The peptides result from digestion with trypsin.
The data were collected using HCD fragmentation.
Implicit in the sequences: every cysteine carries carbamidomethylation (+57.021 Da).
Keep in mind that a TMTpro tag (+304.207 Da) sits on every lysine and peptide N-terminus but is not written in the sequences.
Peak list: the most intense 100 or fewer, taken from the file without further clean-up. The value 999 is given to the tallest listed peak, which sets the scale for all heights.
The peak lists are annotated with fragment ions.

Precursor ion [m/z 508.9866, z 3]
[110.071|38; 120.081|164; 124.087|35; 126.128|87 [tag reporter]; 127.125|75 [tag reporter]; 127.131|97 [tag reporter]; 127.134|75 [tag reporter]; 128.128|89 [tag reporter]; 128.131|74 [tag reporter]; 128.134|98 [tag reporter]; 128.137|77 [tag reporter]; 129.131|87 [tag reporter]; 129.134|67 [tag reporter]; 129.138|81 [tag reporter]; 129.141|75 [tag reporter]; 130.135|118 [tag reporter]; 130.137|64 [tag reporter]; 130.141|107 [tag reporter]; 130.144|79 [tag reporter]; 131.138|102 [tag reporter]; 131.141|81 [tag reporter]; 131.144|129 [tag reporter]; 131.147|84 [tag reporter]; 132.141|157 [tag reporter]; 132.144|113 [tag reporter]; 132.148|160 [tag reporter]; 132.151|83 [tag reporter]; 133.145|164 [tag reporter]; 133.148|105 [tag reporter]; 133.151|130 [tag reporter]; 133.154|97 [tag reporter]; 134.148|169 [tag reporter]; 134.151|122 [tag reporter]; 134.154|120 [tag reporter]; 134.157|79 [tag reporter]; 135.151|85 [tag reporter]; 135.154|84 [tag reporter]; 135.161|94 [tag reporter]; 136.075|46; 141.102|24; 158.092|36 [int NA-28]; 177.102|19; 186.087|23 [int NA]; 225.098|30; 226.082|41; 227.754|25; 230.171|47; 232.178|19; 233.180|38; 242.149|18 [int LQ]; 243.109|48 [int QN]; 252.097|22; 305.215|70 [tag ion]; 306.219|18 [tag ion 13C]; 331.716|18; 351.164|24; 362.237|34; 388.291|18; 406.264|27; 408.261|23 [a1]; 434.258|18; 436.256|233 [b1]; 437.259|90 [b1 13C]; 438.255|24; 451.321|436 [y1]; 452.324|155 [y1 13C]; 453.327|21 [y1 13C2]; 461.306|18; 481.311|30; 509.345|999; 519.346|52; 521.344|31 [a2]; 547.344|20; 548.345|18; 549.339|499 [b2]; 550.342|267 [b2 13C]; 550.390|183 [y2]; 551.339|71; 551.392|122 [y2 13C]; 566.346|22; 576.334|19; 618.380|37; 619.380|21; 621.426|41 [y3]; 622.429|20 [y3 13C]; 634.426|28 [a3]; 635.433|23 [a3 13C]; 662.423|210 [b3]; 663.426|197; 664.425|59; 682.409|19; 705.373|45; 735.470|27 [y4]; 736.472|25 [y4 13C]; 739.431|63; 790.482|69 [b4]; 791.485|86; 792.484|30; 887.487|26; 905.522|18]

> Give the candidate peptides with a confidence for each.
MLLQNAVK
Confidence: very strong